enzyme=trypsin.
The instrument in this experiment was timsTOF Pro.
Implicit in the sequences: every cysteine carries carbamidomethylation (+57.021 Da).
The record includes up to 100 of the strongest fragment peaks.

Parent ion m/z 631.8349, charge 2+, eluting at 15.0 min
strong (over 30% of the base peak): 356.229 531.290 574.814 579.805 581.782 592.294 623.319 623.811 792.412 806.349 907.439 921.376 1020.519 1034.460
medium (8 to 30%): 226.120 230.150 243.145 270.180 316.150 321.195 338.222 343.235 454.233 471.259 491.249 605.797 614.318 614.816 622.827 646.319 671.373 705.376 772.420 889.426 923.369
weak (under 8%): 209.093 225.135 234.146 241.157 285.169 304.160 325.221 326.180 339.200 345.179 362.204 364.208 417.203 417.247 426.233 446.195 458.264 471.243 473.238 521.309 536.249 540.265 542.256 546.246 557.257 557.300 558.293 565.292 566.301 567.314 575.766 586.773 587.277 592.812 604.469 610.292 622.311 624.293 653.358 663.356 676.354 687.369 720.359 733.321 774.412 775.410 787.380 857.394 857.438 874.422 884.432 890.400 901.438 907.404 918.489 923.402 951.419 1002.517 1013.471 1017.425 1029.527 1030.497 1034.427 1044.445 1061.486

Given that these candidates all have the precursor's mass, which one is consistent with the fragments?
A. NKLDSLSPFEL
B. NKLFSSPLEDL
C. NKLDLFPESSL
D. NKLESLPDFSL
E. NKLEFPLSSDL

A
How many b and y ions does each candidate match? 12 for A, 6 for B, 7 for C, 5 for D and 5 for E.

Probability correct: 0.99
Interpreted peaks:
m/z 225.135: b2-H2O
m/z 226.120: b2-NH3
m/z 243.145: b2
m/z 316.150: LDS internal
m/z 338.222: b3-H2O
m/z 339.200: b3-NH3
m/z 356.229: b3
m/z 454.233: b4-NH3
m/z 471.259: b4
m/z 558.293: b5
m/z 566.301: y10-NH3 2+
m/z 574.814: y10 2+
m/z 592.294: y5
m/z 622.827: p-H2O 2+
m/z 623.319: p-NH3 2+
m/z 653.358: b6-H2O
m/z 671.373: b6
m/z 687.369: y6-H2O
m/z 705.376: y6
m/z 774.412: y7-H2O
m/z 792.412: y7
m/z 889.426: y8-H2O
m/z 907.439: y8
m/z 1002.517: b9
m/z 1020.519: y9